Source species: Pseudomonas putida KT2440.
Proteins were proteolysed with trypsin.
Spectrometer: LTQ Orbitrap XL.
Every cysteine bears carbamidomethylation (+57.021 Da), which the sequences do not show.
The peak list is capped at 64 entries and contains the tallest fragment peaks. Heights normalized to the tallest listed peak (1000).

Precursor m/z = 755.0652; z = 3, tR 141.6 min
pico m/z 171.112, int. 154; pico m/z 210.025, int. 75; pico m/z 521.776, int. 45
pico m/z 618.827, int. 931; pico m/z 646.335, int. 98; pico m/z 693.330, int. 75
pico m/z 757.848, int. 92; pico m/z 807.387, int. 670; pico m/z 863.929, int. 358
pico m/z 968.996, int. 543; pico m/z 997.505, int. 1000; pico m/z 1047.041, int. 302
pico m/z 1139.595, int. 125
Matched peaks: y11 2+ (693.330), y12 2+ +E (757.848), y13 2+ +V (807.387), y14 2+ +I (863.929), y16 2+ +PL (968.996), y17 2+ +G (997.505), y18 2+ +V (1047.041), b2 +GL (171.112)
Candidate: GLVGPLIVEEREPTGFQHER (90%)
Elemental formula: C100H159N29O31
Bonds covered: 7 of 19
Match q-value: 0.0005
Precursor neutral mass: 2262.174 Da
Stretches of unproven order: G1-L2, P5-L6, E10-R20